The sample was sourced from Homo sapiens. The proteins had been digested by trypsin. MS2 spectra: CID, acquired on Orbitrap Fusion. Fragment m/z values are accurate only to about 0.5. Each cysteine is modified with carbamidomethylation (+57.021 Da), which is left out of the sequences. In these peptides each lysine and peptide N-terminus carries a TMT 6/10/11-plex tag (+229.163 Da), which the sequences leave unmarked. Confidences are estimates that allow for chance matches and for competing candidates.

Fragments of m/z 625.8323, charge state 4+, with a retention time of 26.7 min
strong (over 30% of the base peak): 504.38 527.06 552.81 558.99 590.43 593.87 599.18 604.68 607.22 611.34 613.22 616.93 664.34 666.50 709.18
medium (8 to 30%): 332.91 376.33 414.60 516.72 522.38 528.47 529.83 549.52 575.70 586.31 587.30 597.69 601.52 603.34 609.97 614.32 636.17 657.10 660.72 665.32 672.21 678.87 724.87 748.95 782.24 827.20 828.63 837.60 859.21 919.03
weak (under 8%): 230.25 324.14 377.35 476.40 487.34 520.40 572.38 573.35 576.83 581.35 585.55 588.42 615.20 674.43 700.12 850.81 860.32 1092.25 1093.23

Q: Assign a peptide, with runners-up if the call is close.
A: IHSGAKPYNCSYCQK - 99%

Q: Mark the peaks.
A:
- 376.33: y1
- 504.38: y2
- 664.34: y3
- 332.91: y3 2+
- 414.60: y4 2+
- 724.87: y9 2+
- 674.43: y13 3+
- 527.06: b6 2+
- 575.70: b7 2+
- 657.10: b8 2+
- 529.83: b10 3+
- 837.60: b11 2+
- 558.99: b11 3+
- 919.03: b12 2+
- 613.22: b12 3+
- 666.50: b13 3+
- 709.18: b14 3+
- 487.34: y2-NH3
- 828.63: b11-H2O 2+
- 377.35: y1 isotope
- 665.32: y3 isotope